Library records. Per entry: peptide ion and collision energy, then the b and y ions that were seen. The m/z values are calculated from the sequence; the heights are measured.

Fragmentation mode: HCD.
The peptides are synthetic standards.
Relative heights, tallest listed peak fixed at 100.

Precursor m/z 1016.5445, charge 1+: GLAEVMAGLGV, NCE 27
(242.150 22) [b3+]
(371.193 29) [b4+]
(416.250 18) [y5+]
(470.261 37) [b5+]
(547.291 27) [y6+]
(601.301 45) [b6+]
(672.339 52) [b7+]
(729.360 100) [b8+]
(842.444 64) [b9+]
(899.466 29) [b10+]

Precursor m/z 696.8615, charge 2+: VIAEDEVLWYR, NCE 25
(175.119 6) [y1+]
(213.160 63) [b2+]
(284.197 17) [b3+]
(338.182 17) [y2+]
(413.239 5) [b4+]
(524.262 27) [y3+]
(528.266 4) [b5+]
(590.785 4) [y9++]
(637.346 25) [y4+]
(647.327 5) [y10++]
(657.309 8) [b6+]
(736.414 12) [y5+]
(756.377 6) [b7+]
(865.457 10) [y6+]
(869.461 3) [b8+]
(980.484 25) [y7+]
(1055.541 1) [b9+]
(1109.526 23) [y8+]
(1180.563 100) [y9+]
(1293.647 3) [y10+]

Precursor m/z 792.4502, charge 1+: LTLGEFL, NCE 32
(132.102 20) [y1+]
(215.139 79) [b2+]
(279.170 100) [y2+]
(328.223 16) [b3+]
(385.245 22) [b4+]
(514.287 45) [b5+]
(661.356 23) [b6+]